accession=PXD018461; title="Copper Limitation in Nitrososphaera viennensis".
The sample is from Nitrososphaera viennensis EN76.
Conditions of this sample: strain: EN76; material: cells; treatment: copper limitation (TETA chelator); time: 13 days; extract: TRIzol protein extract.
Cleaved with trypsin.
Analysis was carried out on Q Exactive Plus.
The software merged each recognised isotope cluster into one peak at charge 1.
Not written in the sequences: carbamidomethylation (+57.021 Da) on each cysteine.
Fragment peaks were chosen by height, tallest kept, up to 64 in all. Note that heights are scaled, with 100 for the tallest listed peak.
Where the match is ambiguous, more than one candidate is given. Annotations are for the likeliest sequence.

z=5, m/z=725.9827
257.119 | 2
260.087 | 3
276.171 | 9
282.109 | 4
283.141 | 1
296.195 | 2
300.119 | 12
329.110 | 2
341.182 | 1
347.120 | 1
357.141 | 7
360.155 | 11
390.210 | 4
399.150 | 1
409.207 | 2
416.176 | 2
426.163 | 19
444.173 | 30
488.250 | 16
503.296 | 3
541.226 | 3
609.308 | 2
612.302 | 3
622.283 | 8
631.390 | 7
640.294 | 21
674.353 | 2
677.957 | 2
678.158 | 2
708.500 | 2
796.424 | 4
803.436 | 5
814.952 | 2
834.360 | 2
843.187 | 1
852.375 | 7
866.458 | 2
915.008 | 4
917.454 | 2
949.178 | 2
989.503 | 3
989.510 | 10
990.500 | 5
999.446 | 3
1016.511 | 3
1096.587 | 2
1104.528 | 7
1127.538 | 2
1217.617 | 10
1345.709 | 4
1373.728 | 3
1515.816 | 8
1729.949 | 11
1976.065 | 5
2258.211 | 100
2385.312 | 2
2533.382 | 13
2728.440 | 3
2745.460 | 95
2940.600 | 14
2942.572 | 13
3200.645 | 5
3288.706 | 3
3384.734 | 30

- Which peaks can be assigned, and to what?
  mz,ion
390.210,y3
503.296,y4
631.390,y5
803.436,y7
989.503,y9
1104.528,y10
1217.617,y11
609.308,y11++
1345.709,y12
1515.816,y14
814.952,y15++
1729.949,y16
915.008,y17++
1976.065,y18
2258.211,y21
2533.382,y23
2745.460,y25
3200.645,y30
3384.734,y32
2728.440,y25-NH3
409.207,b4-NH3
990.500,b19-H2O++
260.087,SDG internal
276.171,FK internal
282.109,PSD-H2O internal
283.141,PGQ internal
300.119,PSD internal
341.182,GSPV internal
347.120,SDGS internal
357.141,PSDG internal
360.155,PDF internal
444.173,PSDGS internal
488.250,PDFK internal
541.226,PSDGSP internal

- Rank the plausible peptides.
  IQPSDGSPVPDFKPGQFVTLGLKLDGEGDKITNR
Probability: 99%
Other candidates: -